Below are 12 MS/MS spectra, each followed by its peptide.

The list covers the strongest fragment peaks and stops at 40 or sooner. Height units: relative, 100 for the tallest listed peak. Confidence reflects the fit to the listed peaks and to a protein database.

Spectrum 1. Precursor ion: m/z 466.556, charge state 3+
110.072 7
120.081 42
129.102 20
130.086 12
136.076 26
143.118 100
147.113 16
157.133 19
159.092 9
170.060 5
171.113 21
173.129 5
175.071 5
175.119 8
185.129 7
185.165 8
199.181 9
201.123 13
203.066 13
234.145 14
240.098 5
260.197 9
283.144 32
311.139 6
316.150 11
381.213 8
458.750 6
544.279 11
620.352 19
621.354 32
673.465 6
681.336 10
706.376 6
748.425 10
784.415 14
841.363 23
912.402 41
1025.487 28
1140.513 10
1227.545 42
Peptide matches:
* GLSDLAC(+57.02)HYFSK | very high
Ion assignments: Imm-H (110.072) | Imm-F (120.081) | y1-H2O+ (129.102) | y1-NH3+ (130.086) | Imm-Y (136.076) | a2+ (143.118) | y1+ (147.113) | internal LA-CO (157.133) | b2+ (171.113) | internal LS-CO (173.129) | internal SD-CO (175.071) | internal LA (185.129) | internal LS (201.123) | internal SD (203.066) | y2+ (234.145) | internal YF-CO (283.144) | internal YF (311.139) | internal LSD (316.150) | y3+ (381.213) | y4+ (544.279) | y5+ (681.336) | y6+ (841.363) | y7+ (912.402) | y8+ (1025.487) | y9+ (1140.513) | y10+ (1227.545)

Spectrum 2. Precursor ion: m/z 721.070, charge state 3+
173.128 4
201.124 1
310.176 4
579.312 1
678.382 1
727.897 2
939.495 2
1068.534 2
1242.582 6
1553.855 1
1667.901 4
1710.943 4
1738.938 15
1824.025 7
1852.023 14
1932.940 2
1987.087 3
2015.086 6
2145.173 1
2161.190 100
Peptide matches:
* VRAERPPWYLSVVGGALYK | high
Ion assignments: y2+ (310.176) | b12++ (727.897) | b13+ (1553.855) | b15+ (1667.901) | a16+ (1710.943) | b16+ (1738.938) | a17+ (1824.025) | b17+ (1852.023) | a18+ (1987.087) | b18+ (2015.086) | p+ (2161.190)

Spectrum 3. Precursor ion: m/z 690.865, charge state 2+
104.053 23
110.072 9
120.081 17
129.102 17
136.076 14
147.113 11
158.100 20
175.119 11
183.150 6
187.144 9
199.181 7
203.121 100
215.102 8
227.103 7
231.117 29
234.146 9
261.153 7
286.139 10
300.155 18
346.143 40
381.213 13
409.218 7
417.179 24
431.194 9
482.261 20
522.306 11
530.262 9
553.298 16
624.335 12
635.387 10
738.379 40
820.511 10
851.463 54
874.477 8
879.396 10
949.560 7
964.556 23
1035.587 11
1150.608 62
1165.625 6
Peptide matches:
* MVDALLNAATFSK | very high
Ion assignments: Imm-M (104.053) | Imm-F (120.081) | y1-H2O+ (129.102) | y1+ (147.113) | a2+ (203.121) | internal VD (215.102) | b2+ (231.117) | y2+ (234.146) | internal VDA (286.139) | internal DAL (300.155) | b3+ (346.143) | y3+ (381.213) | b4+ (417.179) | y4+ (482.261) | b5+ (530.262) | y5+ (553.298) | y6+ (624.335) | y7+ (738.379) | y8+ (851.463) | y9+ (964.556) | y10+ (1035.587) | y11+ (1150.608)

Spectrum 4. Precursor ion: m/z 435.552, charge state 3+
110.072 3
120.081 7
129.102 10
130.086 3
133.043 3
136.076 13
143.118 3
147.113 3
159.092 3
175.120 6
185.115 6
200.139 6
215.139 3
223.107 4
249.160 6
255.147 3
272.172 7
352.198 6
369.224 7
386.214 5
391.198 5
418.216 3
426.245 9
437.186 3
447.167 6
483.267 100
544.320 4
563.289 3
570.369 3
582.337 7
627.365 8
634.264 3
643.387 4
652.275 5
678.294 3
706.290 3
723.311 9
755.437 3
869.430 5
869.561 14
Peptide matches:
* LYC(+57.02)TNAVGGPPR | very high
Ion assignments: Imm-C(cam) (133.043) | Imm-Y (136.076) | y1+ (175.120) | y3++ (185.115) | a2+ (249.160) | y2-NH3+ (255.147) | y2+ (272.172) | y3-NH3+ (352.198) | y3+ (369.224) | y4+ (426.245) | b3+ (437.186) | internal C(+57.02)TNA (447.167) | y5+ (483.267) | y6+ (582.337) | b5-H2O+ (634.264) | b5+ (652.275) | b6-NH3+ (706.290) | b6+ (723.311)

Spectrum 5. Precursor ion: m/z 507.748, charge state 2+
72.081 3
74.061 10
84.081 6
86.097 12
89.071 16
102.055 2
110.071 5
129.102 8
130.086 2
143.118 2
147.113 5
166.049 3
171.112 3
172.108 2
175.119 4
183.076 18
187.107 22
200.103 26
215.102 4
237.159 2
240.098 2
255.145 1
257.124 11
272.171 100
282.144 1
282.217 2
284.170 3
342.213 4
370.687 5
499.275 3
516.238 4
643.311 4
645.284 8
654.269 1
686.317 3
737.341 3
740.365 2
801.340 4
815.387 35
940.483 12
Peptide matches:
* AQGLEEDPR | very high
Ion assignments: Imm-L/I (86.097) | Imm-E (102.055) | internal GL-CO (143.118) | internal GL (171.112) | a2+ (172.108) | y1+ (175.119) | b2-NH3+ (183.076) | b2+ (200.103) | b3-NH3+ (240.098) | y2-NH3+ (255.145) | b3+ (257.124) | y2+ (272.171) | y4+ (516.238) | y5+ (645.284) | y7+ (815.387)

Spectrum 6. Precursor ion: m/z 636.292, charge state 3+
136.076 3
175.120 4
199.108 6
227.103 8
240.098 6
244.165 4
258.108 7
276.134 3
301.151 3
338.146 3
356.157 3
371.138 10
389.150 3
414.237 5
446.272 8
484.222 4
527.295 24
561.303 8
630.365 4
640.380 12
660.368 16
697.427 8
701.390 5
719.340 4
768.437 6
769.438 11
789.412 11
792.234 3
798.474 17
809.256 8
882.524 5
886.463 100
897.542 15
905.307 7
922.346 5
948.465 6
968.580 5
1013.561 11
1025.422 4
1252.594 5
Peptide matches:
* ANSC(+57.02)SC(+57.02)ELVPEVDTAVR | very high
Ion assignments: y1+ (175.120) | internal PE-CO (199.108) | internal PE (227.103) | y4+ (446.272) | y5+ (561.303) | y6+ (660.368) | y7+ (789.412) | b7-NH3+ (792.234) | b7+ (809.256) | y8+ (886.463) | b8-NH3+ (905.307) | b8+ (922.346)

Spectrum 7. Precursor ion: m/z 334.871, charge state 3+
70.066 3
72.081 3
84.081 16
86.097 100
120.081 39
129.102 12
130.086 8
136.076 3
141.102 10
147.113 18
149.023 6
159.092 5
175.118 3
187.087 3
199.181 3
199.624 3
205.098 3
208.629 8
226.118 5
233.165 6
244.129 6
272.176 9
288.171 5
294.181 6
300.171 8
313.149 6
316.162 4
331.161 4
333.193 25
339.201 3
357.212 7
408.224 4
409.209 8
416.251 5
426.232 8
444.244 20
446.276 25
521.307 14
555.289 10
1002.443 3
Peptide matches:
* DKSIILWK | very high
Ion assignments: Imm-K-NH3 (84.081) | Imm-L/I (86.097) | y1-H2O+ (129.102) | y1-NH3+ (130.086) | y1+ (147.113) | Imm-W (159.092) | b2-H2O+ (226.118) | b2+ (244.129) | internal LW-CO (272.176) | internal LW (300.171) | b3-H2O+ (313.149) | y2-NH3+ (316.162) | b3+ (331.161) | y2+ (333.193) | a4+ (416.251) | b4-H2O+ (426.232) | b4+ (444.244) | y3+ (446.276)

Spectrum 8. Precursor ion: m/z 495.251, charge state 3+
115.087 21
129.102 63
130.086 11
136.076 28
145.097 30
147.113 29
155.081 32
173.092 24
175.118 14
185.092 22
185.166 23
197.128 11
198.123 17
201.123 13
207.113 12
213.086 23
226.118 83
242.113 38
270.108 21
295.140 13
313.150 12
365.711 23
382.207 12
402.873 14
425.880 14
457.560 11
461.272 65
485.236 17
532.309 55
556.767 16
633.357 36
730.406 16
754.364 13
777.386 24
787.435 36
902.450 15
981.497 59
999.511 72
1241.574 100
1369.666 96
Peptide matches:
* ATSPQPDGPTAGGSLK | very high
Ion assignments: y1-H2O+ (129.102) | y1-NH3+ (130.086) | a2+ (145.097) | y1+ (147.113) | b2-H2O+ (155.081) | b2+ (173.092) | internal SP (185.092) | internal PQ-CO (198.123) | internal SL (201.123) | internal PD (213.086) | internal PQ (226.118) | b3-H2O+ (242.113) | internal PDG (270.108) | internal SPQ-H2O (295.140) | internal SPQ (313.150) | y8++ (365.711) | y5+ (461.272) | b5+ (485.236) | y6+ (532.309) | y7+ (633.357) | y8+ (730.406) | y9+ (787.435) | y10+ (902.450) | y11-H2O+ (981.497) | y11+ (999.511)

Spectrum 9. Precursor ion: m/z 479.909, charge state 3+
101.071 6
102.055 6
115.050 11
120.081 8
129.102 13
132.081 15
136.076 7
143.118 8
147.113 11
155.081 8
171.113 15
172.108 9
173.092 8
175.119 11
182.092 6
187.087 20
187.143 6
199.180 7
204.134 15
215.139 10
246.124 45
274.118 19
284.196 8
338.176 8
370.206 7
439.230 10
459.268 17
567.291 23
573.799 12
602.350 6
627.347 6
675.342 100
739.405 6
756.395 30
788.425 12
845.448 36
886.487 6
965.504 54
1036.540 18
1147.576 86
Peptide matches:
* SWQAPEHDGLLGK | very high
Ion assignments: Imm-Q (101.071) | Imm-E (102.055) | y1-H2O+ (129.102) | y1+ (147.113) | y2+ (204.134) | a2+ (246.124) | b2+ (274.118) | internal GLL (284.196) | y7++ (370.206) | y11-H2O++ (573.799) | y6+ (602.350) | y7+ (739.405) | y9+ (965.504) | y10+ (1036.540) | y11-NH3+ (1147.576)

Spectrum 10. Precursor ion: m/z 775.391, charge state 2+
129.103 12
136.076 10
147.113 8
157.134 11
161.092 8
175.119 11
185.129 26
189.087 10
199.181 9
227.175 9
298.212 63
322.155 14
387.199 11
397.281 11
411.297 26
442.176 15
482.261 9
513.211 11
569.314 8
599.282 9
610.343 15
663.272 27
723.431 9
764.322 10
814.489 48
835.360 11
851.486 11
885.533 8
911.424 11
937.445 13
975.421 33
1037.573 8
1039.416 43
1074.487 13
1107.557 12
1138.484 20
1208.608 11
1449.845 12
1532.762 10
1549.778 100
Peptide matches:
* (-17.03)-QLC(+57.02)GAWQIHQGIR | high
Ion assignments: y1+ (175.119) | b4+ (442.176) | b5+ (513.211) | y5+ (610.343) | y6+ (723.431) | y7+ (851.486) | y8+ (1037.573) | p+ (1549.778)

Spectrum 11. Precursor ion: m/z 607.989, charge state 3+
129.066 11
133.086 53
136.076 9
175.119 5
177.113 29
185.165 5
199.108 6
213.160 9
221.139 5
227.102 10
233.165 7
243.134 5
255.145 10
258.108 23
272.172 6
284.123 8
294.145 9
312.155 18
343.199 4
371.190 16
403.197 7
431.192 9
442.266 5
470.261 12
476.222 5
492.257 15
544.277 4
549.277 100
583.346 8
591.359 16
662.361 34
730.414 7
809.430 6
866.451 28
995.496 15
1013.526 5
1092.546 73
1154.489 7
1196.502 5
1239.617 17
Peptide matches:
* GAELVLFPEGFIGGYPR | very high
Ion assignments: b2+ (129.066) | Imm-Y (136.076) | y1+ (175.119) | internal LV-CO (185.165) | internal PE-CO (199.108) | internal LV (213.160) | internal PE (227.102) | internal EL (243.134) | y2-NH3+ (255.145) | b3+ (258.108) | y2+ (272.172) | internal PEG (284.123) | a4+ (343.199) | b4+ (371.190) | internal FPEG (431.192) | a5+ (442.266) | b5+ (470.261) | y4+ (492.257) | internal PEGFI (544.277) | y5+ (549.277) | b6+ (583.346) | y6+ (662.361) | b7+ (730.414) | y7+ (809.430) | y8+ (866.451) | y9+ (995.496) | b10+ (1013.526) | y10+ (1092.546) | y11+ (1239.617)

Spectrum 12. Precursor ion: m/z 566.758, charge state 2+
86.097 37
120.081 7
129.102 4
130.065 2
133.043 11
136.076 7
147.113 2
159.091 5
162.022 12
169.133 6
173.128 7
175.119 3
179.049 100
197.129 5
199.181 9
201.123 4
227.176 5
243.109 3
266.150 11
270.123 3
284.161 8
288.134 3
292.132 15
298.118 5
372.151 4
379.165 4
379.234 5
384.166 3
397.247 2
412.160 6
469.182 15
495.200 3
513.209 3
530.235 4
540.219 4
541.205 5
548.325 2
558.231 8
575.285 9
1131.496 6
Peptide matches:
* EWNGAPVSIC(+57.02) | high
Ion assignments: Imm-L/I (86.097) | Imm-C(cam) (133.043) | Imm-W (159.091) | internal PV-CO (169.133) | internal SI-CO (173.128) | y1+ (179.049) | internal PV (197.129) | internal SI (201.123) | internal NGA (243.109) | internal PVS-H2O (266.150) | internal PVS (284.161) | a2+ (288.134) | y2+ (292.132) | b2-H2O+ (298.118) | y3+ (379.165) | internal PVSI (397.247) | b3-H2O+ (412.160) | b4-H2O+ (469.182) | a5+ (530.235) | b5-H2O+ (540.219) | b5-NH3+ (541.205) | b5+ (558.231) | y5+ (575.285)

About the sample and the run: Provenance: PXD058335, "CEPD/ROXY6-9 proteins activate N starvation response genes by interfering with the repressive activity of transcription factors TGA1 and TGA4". Sample from Arabidopsis thaliana. Proximity labeling (TurboID) was used to identify proteins near the glutaredoxin-like protein ROXY9/CEPD in Arabidopsis roots, to understand how CEPDs activate nitrogen starvation response genes through TGA1/TGA4 transcription factors. Roots from UBQ10:HA2-TurboID-ROXY9 lines (cepd quadruple mutant background) and a UBQ10:HA2-TurboID control line, grown under full-nutrition or full-to-low nitrogen transfer regimes, were biotin-labeled in 4 independent experiments. The sample was digested using trypsin. Data acquired on Q Exactive HF. Note that fragments of known charge are reported as if singly charged.